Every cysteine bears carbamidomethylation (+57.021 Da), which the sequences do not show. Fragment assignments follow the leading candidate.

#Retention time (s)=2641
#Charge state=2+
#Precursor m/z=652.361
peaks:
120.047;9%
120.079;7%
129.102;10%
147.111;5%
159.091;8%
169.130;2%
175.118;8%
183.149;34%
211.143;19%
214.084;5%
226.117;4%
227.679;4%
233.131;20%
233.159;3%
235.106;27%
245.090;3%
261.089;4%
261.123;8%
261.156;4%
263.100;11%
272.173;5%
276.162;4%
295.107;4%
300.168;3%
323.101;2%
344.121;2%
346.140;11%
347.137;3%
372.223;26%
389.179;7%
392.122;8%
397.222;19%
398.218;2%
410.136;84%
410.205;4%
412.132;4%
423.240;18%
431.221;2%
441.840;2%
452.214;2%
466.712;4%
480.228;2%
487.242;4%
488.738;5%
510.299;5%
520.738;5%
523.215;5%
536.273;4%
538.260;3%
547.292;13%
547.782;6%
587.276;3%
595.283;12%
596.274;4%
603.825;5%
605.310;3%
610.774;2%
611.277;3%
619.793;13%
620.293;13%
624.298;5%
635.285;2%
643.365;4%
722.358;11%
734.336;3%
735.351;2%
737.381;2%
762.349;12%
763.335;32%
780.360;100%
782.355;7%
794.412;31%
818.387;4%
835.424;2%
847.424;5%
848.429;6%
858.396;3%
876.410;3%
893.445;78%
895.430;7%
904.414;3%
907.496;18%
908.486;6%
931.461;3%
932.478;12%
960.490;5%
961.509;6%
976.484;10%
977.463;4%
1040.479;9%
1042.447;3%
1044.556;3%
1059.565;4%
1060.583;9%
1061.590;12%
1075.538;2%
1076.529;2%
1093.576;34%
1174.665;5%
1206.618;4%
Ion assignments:
147.111 y1
372.223 y3
487.242 y4
624.298 y5
737.381 y6
794.412 y7
907.496 y8
1093.576 y9
547.292 y9(2+)
603.825 y10(2+)
211.143 b2
397.222 b3
510.299 b4
129.102 y1-H2O
183.149 a2
643.365 precursor-H2O(2+)
159.091 W immonium
Interpretation: PIWIGLHDPQK
Probability: 99%
Modifications: none
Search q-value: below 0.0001
Source protein: Regenerating islet-derived protein 4 (REG4, Q9BYZ8)
Location: 91-101
Taxon: Homo sapiens
Neutral mass: 1302.707 Da
Termini: one end was not made by the enzyme
Residues the ladder does not order: P9-Q10

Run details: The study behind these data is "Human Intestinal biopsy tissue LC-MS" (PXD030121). Species of origin: Homo sapiens. Experimental condition: material: colon biopsy tissue; clinical group: severe ulcerative colitis; treatment: none (no infliximab history). Proteolytic enzyme: trypsin. Note that the data were acquired on Orbitrap Exploris 480 with HCD fragmentation.